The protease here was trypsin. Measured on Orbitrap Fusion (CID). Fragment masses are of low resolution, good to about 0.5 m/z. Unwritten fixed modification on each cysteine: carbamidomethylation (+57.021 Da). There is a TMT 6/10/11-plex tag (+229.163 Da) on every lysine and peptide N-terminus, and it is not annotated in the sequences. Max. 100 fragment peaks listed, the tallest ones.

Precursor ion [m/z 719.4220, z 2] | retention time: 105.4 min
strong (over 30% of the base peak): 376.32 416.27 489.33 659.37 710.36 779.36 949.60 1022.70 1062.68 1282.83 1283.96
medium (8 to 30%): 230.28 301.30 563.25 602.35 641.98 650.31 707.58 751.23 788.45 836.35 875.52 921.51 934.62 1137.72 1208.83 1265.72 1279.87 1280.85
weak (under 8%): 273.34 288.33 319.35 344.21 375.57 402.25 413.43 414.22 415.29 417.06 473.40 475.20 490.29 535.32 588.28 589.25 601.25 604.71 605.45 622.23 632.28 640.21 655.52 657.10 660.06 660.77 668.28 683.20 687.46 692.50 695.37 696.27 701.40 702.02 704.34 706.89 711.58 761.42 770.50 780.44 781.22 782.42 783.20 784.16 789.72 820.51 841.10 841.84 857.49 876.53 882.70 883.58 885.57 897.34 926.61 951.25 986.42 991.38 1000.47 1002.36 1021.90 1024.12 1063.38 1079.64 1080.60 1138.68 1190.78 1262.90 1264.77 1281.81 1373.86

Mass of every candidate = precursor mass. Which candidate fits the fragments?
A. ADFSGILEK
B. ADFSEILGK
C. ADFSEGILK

ADFSEGILK, choice C. Matched b and y ions by option: 12 for A, 12 for B and 16 for C.

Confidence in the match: 0.99
Ions assigned: 376.32 is y(1); 489.33 is y(2); 602.35 is y(3); 659.37 is y(4); 788.45 is y(5); 875.52 is y(6); 1022.70 is y(7); 1137.72 is y(8); 301.30 is b(1); 416.27 is b(2); 563.25 is b(3); 650.31 is b(4); 779.36 is b(5); 836.35 is b(6); 949.60 is b(7); 1062.68 is b(8); 770.50 is y(5)-H2O; 857.49 is y(6)-H2O; 632.28 is b(4)-H2O; 761.42 is b(5)-H2O; 535.32 is a(3); 921.51 is a(7); 710.36 is p-H2O 2+; 490.29 is y(2) isotope; 780.44 is b(5) isotope; 876.53 is y(6) isotope; 1138.68 is y(8) isotope